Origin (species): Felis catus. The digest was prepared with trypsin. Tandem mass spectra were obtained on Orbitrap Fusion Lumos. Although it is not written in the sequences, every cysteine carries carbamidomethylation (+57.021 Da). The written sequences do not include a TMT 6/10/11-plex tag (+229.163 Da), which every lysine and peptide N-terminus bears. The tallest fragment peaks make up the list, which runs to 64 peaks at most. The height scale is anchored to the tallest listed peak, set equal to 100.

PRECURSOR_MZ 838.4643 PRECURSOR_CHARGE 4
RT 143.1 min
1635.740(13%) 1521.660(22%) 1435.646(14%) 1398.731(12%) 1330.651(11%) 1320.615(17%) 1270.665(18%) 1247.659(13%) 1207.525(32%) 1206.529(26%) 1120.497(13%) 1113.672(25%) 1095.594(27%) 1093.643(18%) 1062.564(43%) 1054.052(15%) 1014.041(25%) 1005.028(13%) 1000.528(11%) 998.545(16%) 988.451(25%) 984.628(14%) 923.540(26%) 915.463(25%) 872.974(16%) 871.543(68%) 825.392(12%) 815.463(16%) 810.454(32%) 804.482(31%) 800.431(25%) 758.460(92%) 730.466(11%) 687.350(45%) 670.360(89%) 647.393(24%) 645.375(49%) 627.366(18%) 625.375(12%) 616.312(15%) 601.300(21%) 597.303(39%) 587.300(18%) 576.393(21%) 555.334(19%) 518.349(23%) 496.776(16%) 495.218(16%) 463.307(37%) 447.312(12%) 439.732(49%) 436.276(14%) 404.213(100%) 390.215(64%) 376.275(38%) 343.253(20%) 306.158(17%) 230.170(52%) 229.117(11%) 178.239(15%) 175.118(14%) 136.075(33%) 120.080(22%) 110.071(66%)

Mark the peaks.
110.071 immonium H, 136.075 immonium Y, 230.170 whole tag, 376.275 y1, 447.312 y2, 495.218 PPGQN[Deamidated] internal, 518.349 y3, 627.366 b5-H2O, 645.375 b5, 647.393 y4, 730.466 a6, 758.460 b6, 810.454 y5, 815.463 y13^2, 871.543 b7, 872.974 y14^2, 923.540 y6, 984.628 b8, 1005.028 y17-H2O^2, 1014.041 y17^2, 1054.052 y18-NH3^2, 1062.564 y18^2, 1093.643 y8, 1113.672 b9

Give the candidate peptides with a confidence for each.
GTVGTLLLENPPGQN[Deamidated]GLTHQGLLYEAAK - 95%

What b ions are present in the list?
b5, b6, b7, b8 and b9.

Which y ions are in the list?
y1, y2, y3, y4, y5, y6, y8, y13, y14, y17 and y18.

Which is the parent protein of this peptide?
isoleucine--tRNA ligase (IARS1, A0ABI7X2A0), residues 1229 to 1256.